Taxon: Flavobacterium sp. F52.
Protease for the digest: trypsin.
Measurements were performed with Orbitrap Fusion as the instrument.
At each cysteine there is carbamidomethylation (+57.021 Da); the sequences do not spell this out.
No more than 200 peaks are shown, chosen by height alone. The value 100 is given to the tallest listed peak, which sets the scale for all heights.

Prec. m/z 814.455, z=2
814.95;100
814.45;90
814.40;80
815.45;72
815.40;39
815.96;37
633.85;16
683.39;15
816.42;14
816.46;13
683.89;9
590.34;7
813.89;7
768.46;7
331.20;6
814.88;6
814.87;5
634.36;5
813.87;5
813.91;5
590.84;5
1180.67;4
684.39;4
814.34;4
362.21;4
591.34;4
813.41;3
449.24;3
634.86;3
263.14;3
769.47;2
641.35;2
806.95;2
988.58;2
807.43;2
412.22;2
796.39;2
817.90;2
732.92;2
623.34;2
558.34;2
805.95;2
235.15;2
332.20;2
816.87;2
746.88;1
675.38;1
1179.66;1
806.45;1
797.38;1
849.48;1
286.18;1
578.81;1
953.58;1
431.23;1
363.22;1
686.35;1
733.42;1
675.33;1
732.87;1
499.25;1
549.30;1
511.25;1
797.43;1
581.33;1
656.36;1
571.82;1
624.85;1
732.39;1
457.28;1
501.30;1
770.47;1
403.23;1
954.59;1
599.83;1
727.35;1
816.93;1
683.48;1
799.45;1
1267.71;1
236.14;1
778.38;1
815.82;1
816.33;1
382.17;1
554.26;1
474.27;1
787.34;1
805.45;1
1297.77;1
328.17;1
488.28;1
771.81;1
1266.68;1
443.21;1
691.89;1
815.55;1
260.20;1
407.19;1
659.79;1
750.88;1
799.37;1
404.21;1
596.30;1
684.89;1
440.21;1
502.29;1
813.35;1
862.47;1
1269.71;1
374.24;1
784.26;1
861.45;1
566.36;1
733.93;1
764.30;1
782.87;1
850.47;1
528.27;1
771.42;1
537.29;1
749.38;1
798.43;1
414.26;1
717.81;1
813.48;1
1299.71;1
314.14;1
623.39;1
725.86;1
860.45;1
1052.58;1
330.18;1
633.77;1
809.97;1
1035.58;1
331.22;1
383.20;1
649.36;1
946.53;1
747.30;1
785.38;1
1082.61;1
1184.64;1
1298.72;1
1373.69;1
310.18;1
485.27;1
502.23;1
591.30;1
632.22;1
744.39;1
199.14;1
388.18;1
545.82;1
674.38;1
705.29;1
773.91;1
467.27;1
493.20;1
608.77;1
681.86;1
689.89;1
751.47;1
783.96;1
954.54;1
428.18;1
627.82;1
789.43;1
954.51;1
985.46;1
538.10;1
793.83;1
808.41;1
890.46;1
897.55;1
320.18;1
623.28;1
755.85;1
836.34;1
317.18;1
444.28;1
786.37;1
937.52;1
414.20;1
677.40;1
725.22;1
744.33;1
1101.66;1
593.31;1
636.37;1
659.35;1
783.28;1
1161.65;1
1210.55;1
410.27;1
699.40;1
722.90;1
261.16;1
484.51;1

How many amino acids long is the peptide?
Residues: 16.

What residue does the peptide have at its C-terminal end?
Lysine, i.e. K.

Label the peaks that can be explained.
| m/z | ion |
|---|---|
| 331.20 | y3 |
| 444.28 | y4 |
| 501.30 | y5 |
| 768.46 | y8 |
| 953.58 | y10 |
| 1082.61 | y11 |
| 1179.66 | y12 |
| 590.34 | y12^2 |
| 1266.68 | y13 |
| 633.85 | y13^2 |
| 683.39 | y14^2 |
| 732.92 | y15^2 |
| 263.14 | b2 |
| 362.21 | b3 |
| 449.24 | b4 |
| 675.33 | b6 |
| 860.45 | b8 |
| 1184.64 | b12 |
| 649.36 | b13^2 |
| 1161.65 | y12-H2O |
| 581.33 | y12-H2O^2 |
| 624.85 | y13-H2O^2 |
| 674.38 | y14-H2O^2 |
| 431.23 | b4-H2O |
| 528.27 | b5-H2O |
| 1052.58 | b10-H2O |
| 732.39 | b15-H2O^2 |
| 235.15 | a2 |
| 805.45 | parent-H2O^2 |
| 805.95 | parent-NH3^2 |
| 814.45 | parent^2 |
| 199.14 | VV internal |
| 286.18 | VVS internal |
| 412.22 | PEGK internal |
| 332.20 | y3 M+1 |
| 590.84 | y12^2 M+1 |
| 591.34 | y12^2 M+2 |
| 634.36 | y13^2 M+1 |
| 634.86 | y13^2 M+2 |
| 683.89 | y14^2 M+1 |
| 684.39 | y14^2 M+2 |
| 684.89 | y14^2 M+3 |
| 733.42 | y15^2 M+1 |
| 733.93 | y15^2 M+2 |
| 806.45 | parent-NH3^2 M+1 |
| 806.95 | parent-NH3^2 M+2 |
| 814.95 | parent^2 M+1 |
| 815.45 | parent^2 M+2 |
| 815.96 | parent^2 M+3 |
| 954.59 | y10 M+1 |

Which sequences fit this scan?
YVVSPEGKPLGGLPSK (confidence 0.99)